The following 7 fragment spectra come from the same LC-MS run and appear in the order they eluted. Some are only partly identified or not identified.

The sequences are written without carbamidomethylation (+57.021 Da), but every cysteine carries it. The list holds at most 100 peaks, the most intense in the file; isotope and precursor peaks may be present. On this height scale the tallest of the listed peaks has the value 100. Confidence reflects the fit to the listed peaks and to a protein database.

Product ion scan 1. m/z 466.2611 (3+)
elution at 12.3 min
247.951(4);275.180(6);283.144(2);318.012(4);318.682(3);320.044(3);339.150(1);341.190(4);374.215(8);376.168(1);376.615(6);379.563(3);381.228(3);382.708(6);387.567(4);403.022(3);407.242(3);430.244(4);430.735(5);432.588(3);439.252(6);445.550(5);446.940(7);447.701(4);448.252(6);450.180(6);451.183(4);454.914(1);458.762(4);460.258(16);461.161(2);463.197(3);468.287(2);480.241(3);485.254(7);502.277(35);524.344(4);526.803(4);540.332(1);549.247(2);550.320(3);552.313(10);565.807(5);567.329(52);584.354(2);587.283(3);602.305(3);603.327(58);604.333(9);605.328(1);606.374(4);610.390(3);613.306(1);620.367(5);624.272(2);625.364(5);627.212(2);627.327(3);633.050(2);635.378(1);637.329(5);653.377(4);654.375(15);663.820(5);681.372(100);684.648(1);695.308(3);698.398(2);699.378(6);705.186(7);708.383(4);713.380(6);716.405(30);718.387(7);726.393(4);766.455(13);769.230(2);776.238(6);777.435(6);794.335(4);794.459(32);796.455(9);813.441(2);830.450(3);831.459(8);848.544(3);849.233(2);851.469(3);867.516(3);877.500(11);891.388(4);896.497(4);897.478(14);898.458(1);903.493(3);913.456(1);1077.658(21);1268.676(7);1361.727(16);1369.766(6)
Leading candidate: ERLPANLTQAQR, probable, 90%
Modifications: none; Monoisotopic mass: 1395.7583 Da; Matched intensity: 54%; Backbone bonds with an ion: 5 of 11; Observed mass: 1395.761 Da
Identified fragments: {"374.215": "y3+ +AQR", "502.277": "y4+ +Q", "603.327": "y5+ +T", "716.405": "y6+ +L", "830.450": "y7+ +N", "567.329": "b5+", "681.372": "b6+ +N", "341.190": "b6++", "794.459": "b7+ +L", "448.252": "b8++ +T", "485.254": "y4-NH3+", "698.398": "y6-H2O+", "699.378": "y6-NH3+", "813.441": "y7-NH3+", "625.364": "y11-H2O++", "381.228": "b3-H2O+", "777.435": "b7-NH3+", "877.500": "b8-H2O+", "439.252": "b8-H2O++", "653.377": "a6+", "460.258": "parent-H2O+++", "283.144": "internal-PAN", "604.333": "y5+ isotope"}

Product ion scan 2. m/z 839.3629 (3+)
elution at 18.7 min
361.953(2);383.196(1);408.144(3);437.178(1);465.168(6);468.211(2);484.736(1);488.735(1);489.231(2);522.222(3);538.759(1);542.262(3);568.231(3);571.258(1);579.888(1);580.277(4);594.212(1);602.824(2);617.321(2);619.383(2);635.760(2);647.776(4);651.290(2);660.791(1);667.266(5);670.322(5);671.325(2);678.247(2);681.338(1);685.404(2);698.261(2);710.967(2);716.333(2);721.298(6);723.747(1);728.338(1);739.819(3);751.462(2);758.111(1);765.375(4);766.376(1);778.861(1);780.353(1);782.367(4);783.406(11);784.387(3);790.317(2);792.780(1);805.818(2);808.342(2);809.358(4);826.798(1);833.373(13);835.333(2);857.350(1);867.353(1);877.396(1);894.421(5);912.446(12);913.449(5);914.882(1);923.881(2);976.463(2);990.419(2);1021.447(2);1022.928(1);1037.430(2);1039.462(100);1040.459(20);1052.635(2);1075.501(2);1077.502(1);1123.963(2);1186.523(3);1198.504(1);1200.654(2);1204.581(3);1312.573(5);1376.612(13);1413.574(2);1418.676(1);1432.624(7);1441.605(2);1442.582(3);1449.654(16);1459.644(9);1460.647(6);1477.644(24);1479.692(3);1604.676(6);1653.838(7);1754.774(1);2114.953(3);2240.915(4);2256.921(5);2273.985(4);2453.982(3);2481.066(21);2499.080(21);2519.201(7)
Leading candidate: QLQDGQIEYEDGTPCTTSQM[+15.9949]AK, probable, 90%
Modifications: oxidation on M20; Monoisotopic mass: 2515.0843 Da; Matched intensity: 63%; Backbone bonds with an ion: 11 of 21; Observed mass: 2515.067 Da
Identified fragments: {"580.277": "y5+", "681.338": "y6+ +T", "782.367": "y7+ +T", "1039.462": "y9+ +PC", "1312.573": "y12+ +DGT", "1441.605": "y13+ +E", "721.298": "y13++", "1604.676": "y14+ +Y", "867.353": "y15++ +E", "923.881": "y16++ +I", "542.262": "b5+", "670.322": "b6+ +Q", "783.406": "b7+ +I", "912.446": "b8+ +E", "1075.501": "b9+ +Y", "1376.612": "b12+ +EDG", "1477.644": "b13+ +T", "1021.447": "y9-H2O+", "647.776": "y12-H2O++", "914.882": "y16-H2O++", "2256.921": "y20-H2O+", "468.211": "b4-NH3+", "765.375": "b7-H2O+", "894.421": "b8-H2O+", "1186.523": "b10-H2O+", "1459.644": "b13-H2O+", "1449.654": "a13+", "833.373": "parent-H2O+++", "408.144": "internal-YED", "465.168": "internal-YEDG", "671.325": "b6+ isotope", "766.376": "b7-H2O+ isotope", "913.449": "b8+ isotope", "1040.459": "y9+ isotope", "1460.647": "b13-H2O+ isotope"}

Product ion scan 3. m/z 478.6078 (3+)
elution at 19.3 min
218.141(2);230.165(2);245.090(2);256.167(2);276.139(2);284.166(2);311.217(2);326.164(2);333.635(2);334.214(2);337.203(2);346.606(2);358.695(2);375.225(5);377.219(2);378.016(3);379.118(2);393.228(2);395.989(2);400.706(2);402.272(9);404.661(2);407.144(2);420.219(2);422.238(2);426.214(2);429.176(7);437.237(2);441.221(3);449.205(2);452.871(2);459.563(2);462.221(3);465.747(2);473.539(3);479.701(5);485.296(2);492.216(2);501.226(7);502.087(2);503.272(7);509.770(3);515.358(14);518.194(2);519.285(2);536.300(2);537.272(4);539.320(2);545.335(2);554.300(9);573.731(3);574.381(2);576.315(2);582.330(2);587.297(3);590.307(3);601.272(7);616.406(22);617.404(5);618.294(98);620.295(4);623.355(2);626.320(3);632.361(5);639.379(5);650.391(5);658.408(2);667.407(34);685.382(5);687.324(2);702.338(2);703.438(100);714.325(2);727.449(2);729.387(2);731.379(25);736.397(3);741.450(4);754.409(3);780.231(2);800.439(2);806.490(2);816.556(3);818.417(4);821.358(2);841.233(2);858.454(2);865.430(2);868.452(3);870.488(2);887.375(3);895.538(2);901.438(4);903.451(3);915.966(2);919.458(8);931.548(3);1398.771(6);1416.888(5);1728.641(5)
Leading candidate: KM[+15.9949]VQDLSTIAIAK, secure, 99%
Modifications: oxidation on M2; Monoisotopic mass: 1432.7960 Da; Matched intensity: 56%; Backbone bonds with an ion: 7 of 12; Observed mass: 1432.802 Da
Identified fragments: {"402.272": "y4+", "515.358": "y5+ +I", "616.406": "y6+ +T", "703.438": "y7+ +S", "931.548": "y9+ +DL", "276.139": "b2+ +KM[+15.9949]", "503.272": "b4+ +VQ", "618.294": "b5+ +D", "731.379": "b6+ +L", "818.417": "b7+ +S", "919.458": "b8+ +T", "554.300": "b5-CH4SO+", "601.272": "b5-NH3+", "754.409": "b7-CH4SO+", "400.706": "b7-H2O++", "256.167": "internal-AIA", "617.404": "y6+ isotope"}

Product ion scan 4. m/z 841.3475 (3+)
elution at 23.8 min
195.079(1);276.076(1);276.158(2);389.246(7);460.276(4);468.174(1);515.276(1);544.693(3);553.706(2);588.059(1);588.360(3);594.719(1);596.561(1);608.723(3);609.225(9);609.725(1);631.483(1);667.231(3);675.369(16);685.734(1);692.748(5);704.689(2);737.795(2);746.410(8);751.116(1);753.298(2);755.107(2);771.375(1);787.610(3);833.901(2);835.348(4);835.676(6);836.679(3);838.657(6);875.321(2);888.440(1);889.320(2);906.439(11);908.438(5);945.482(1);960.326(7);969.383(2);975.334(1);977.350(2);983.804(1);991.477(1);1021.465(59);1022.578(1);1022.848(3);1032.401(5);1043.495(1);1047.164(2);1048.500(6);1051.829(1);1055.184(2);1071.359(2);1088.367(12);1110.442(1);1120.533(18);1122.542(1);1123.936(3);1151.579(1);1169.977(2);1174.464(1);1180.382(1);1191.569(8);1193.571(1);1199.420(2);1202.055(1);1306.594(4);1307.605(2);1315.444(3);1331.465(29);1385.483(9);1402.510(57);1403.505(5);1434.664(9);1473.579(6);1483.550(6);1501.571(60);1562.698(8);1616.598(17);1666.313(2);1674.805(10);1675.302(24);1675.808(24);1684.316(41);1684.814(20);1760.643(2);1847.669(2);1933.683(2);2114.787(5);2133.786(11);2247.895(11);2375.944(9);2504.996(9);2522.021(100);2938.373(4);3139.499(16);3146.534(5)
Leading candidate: NADM[+15.9949]HEDMQQDAVDCASQALEK, favoured, 75% or NADMHEDM[+15.9949]QQDAVDCASQALEK, outside chance, 20%
Observed mass: 2521.021 Da
Identified fragments under the best match: {"276.158": "y2+ +EK", "389.246": "y3+ +L", "460.276": "y4+ +A", "675.369": "y6+ +SQ", "746.410": "y7+ +A", "906.439": "y8+ +C", "1021.465": "y9+ +D", "1120.533": "y10+ +V", "1191.569": "y11+ +A", "1306.594": "y12+ +D", "1434.664": "y13+ +Q", "1562.698": "y14+ +Q", "960.326": "b8+", "1088.367": "b9+ +Q", "544.693": "b9++", "608.723": "b10++ +Q", "1331.465": "b11+ +D", "1402.510": "b12+ +A", "1501.571": "b13+ +V", "1616.598": "b14+ +D", "1847.669": "b16+ +CA", "2133.786": "b19+ +SQA", "1123.936": "b20++ +L", "2375.944": "b21+ +E", "888.440": "y8-H2O+", "1071.359": "b9-NH3+", "1199.420": "b10-NH3+", "1385.483": "b12-NH3+", "692.748": "b12-H2O++", "1483.550": "b13-H2O+", "1473.579": "a13+", "835.348": "parent-H2O+++", "2522.021": "parent+", "835.676": "parent-H2O+++ isotope", "1307.605": "y12+ isotope", "1403.505": "b12+ isotope"}

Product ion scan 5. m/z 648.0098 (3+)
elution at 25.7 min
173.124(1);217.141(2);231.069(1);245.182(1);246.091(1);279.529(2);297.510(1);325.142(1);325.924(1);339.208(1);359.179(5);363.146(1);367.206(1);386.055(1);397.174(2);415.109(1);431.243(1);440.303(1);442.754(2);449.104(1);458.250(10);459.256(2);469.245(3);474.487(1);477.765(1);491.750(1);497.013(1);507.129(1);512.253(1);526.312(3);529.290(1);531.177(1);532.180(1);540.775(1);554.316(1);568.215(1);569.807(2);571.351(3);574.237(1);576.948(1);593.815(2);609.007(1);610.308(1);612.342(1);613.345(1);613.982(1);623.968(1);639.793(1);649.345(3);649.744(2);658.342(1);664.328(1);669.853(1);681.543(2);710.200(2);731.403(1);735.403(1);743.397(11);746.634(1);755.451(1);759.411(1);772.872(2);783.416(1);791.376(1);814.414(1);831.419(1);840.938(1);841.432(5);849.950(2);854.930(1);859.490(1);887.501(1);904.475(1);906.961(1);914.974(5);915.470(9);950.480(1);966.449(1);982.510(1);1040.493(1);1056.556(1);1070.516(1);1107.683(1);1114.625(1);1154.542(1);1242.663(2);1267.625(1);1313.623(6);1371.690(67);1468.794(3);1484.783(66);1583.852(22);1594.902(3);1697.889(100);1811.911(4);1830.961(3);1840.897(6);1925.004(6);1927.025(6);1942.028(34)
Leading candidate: IMNVIGESVDERGPINAK, probable, 90%
Modifications: none; Monoisotopic mass: 1940.9990 Da; Matched intensity: 70%; Backbone bonds with an ion: 7 of 17; Protein: ATP synthase subunit beta (AM587_10013144, W2GK80); Observed mass: 1941.008 Da
Identified fragments: {"755.451": "y7+", "442.754": "y8++ +E", "1371.690": "y13+", "1484.783": "y14+ +I", "1583.852": "y15+ +V", "1697.889": "y16+ +N", "914.974": "y17++ +M", "359.179": "b3+ +IMN", "458.250": "b4+ +V", "982.510": "y9-NH3+", "491.750": "y9-NH3++", "783.416": "y15-H2O++", "840.938": "y16-NH3++", "1811.911": "y17-NH3+", "554.316": "b5-NH3+", "217.141": "a2+", "1942.028": "parent+", "246.091": "internal-MN", "459.256": "b4+ isotope", "915.470": "y17++ isotope"}

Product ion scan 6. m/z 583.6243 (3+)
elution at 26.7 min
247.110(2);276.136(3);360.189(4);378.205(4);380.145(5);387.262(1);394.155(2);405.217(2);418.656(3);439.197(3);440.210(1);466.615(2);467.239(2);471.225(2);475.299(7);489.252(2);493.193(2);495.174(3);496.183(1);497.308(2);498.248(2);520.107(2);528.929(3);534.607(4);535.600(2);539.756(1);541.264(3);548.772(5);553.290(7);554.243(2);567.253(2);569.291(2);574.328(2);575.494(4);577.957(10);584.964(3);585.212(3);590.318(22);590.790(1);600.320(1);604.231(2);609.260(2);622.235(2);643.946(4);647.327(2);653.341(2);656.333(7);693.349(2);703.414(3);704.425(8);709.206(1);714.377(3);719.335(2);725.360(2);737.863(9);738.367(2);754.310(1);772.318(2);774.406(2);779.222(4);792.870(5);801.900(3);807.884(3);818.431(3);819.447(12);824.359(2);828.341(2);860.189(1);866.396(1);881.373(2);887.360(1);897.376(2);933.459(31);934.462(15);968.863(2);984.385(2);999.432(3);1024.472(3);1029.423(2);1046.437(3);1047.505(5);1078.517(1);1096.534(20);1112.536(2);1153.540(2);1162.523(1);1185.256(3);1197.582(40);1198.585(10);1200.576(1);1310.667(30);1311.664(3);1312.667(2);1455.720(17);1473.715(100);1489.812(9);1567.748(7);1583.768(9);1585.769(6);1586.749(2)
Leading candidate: FQYLTYDDIDATKR, secure, 99%
Modifications: none; Monoisotopic mass: 1747.8417 Da; Matched intensity: 65%; Backbone bonds with an ion: 9 of 13; Observed mass: 1747.851 Da
Identified fragments: {"475.299": "y4+", "590.318": "y5+ +D", "703.414": "y6+ +I", "818.431": "y7+ +D", "933.459": "y8+ +D", "467.239": "y8++", "1096.534": "y9+ +Y", "548.772": "y9++", "1197.582": "y10+ +T", "1310.667": "y11+ +L", "1473.715": "y12+ +Y", "276.136": "b2+ +FQ", "439.197": "b3+ +Y", "653.341": "b5+ +LT", "1046.437": "b8+ +YDD", "1078.517": "y9-H2O+", "539.756": "y9-H2O++", "590.790": "y10-NH3++", "647.327": "y11-NH3++", "1455.720": "y12-H2O+", "1583.768": "y13-H2O+", "792.870": "y13-NH3++", "1029.423": "b8-NH3+", "577.957": "parent-NH3+++", "378.205": "internal-YLT", "380.145": "internal-TYD", "405.217": "internal-QYL", "495.174": "internal-TYDD", "934.462": "y8+ isotope", "1198.585": "y10+ isotope", "1311.664": "y11+ isotope", "1312.667": "y11+ 2nd isotope"}

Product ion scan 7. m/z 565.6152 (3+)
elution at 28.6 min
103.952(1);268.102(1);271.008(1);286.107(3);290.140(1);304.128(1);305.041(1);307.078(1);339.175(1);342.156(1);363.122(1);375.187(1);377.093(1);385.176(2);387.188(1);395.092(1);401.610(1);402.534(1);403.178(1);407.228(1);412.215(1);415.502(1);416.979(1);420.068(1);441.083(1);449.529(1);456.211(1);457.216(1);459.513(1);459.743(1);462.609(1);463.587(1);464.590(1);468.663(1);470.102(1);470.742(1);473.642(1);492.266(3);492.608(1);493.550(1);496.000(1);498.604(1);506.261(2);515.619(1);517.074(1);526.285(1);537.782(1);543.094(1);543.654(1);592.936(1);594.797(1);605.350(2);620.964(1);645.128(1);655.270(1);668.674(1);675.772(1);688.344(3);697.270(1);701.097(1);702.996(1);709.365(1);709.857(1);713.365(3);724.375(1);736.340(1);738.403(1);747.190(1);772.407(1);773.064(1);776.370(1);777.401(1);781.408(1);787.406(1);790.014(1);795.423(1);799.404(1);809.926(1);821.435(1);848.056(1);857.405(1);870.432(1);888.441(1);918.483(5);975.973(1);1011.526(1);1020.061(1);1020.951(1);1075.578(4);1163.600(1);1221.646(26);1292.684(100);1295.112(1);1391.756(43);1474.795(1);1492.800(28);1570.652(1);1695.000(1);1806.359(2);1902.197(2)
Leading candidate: DSTVAFRPTDVVTMR, probable, 90%
Modifications: none; Monoisotopic mass: 1693.8458 Da; Matched intensity: 75%; Backbone bonds with an ion: 7 of 14; Observed mass: 1693.824 Da
Identified fragments: {"605.350": "y5+", "821.435": "y7+ +TD", "918.483": "y8+ +P", "459.743": "y8++", "1221.646": "y10+ +FR", "1292.684": "y11+ +A", "1391.756": "y12+ +V", "464.590": "y12+++", "1492.800": "y13+ +T", "403.178": "b4+", "777.401": "b7+ +AFR", "1474.795": "y13-H2O+", "738.403": "y13-NH3++", "781.408": "y14-H2O++", "286.107": "b3-H2O+", "385.176": "b4-H2O+", "456.211": "b5-H2O+", "857.405": "b8-NH3+", "375.187": "a4+", "457.216": "b5-H2O+ isotope"}

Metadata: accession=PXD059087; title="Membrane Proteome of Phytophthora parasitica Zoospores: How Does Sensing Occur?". The sample derives from Phytophthora nicotianae. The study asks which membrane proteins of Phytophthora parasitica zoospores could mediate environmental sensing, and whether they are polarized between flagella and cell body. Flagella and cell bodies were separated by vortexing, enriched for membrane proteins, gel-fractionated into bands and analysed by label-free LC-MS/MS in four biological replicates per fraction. Recorded for this sample: material: zoospore flagella membrane fraction; time: zoospore stage; medium: V8 liquid medium, then 2% water agar for 7 days, zoospores released in water; extract: membrane-enriched (Mem-PER), SDS-PAGE gel band in-gel tryptic digest. Protein digestion was performed with trypsin. The experiment used timsTOF Pro as its mass spectrometer.